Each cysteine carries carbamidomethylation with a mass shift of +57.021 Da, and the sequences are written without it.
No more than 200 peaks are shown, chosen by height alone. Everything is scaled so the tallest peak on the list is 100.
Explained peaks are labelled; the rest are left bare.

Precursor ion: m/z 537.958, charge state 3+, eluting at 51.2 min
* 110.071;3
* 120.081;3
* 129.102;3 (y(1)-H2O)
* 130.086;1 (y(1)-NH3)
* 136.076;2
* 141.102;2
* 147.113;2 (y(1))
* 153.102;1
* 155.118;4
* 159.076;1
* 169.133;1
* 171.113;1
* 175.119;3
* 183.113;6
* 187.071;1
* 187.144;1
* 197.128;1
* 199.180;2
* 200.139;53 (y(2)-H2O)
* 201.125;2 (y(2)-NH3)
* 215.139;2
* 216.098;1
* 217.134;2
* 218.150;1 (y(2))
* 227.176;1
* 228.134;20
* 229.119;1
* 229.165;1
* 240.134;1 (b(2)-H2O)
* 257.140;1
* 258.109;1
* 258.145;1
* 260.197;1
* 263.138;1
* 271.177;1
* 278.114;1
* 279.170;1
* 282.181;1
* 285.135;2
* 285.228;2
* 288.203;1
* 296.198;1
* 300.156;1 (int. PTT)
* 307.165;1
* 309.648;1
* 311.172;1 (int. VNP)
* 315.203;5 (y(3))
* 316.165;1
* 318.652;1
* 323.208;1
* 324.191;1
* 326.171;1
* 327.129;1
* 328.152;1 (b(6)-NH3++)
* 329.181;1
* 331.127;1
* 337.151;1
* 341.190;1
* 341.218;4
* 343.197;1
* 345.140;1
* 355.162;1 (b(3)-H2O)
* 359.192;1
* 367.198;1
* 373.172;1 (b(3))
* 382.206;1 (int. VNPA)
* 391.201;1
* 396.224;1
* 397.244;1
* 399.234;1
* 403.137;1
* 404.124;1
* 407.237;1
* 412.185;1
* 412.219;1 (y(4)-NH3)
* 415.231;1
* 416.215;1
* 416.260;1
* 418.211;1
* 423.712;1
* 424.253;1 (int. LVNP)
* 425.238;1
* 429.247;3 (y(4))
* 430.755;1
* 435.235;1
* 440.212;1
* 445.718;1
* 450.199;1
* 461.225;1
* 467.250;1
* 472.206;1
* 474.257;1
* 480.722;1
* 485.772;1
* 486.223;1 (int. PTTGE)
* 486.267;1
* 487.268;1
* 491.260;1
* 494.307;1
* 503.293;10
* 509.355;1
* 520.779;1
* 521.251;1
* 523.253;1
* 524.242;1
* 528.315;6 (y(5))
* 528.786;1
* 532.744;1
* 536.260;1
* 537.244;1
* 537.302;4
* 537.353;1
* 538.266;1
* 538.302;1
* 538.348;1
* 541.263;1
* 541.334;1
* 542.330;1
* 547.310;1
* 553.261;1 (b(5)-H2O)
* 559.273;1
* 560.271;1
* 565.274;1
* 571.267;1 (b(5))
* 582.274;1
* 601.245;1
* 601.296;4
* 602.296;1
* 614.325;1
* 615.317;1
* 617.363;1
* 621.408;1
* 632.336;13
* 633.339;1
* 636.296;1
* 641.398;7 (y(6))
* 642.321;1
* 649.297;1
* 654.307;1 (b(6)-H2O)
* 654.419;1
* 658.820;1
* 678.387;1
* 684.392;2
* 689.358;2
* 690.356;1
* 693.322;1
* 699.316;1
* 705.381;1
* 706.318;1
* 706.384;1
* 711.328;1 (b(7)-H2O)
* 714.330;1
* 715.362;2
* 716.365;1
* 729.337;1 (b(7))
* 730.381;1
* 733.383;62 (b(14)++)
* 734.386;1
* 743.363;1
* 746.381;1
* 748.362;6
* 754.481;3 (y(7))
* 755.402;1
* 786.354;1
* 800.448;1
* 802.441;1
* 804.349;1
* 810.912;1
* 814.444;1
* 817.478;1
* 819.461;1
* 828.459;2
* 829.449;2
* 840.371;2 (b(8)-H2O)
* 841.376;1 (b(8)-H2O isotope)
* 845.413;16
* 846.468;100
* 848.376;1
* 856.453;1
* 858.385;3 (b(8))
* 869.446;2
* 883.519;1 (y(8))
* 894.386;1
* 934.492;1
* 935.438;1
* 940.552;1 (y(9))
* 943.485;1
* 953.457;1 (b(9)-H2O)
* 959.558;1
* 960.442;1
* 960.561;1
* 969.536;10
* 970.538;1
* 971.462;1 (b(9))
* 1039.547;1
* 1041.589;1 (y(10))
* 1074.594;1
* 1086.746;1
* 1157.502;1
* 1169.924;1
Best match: EKDPTTGELLVNPAK (prob. 0.90)
Molecular formula: C70H118N18O25; Theoretical neutral mass: 1610.8516 Da; Bond coverage: 11 of 14; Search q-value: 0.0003; Order not shown by the fragments: E1-D3, P4-T5

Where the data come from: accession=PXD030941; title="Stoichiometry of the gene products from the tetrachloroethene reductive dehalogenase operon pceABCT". The sample was digested using trypsin. Measured on Orbitrap Exploris 480.